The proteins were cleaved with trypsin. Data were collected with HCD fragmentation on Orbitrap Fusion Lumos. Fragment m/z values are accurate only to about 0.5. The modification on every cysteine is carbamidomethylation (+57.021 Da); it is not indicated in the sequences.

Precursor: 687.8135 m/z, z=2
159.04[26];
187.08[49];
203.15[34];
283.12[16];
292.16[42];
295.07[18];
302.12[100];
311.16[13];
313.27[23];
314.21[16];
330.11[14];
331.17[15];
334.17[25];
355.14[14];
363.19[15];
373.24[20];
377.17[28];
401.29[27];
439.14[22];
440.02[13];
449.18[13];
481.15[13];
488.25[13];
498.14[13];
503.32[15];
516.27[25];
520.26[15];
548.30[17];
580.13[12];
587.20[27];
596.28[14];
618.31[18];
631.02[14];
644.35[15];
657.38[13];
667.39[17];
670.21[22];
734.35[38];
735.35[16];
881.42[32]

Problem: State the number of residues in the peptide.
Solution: Residue count: 12.

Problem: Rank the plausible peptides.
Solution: DADVDAFFYQAL - 0.99

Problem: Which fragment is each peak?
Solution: y2 (203.15), y3 (331.17), b2 (187.08), b3 (302.12), b4 (401.29), b5 (516.27), b6 (587.20), b7 (734.35), b8 (881.42), y3-H2O (313.27), b5-H2O (498.14), a2 (159.04), a4 (373.24), a5 (488.25), b7 isotope (735.35)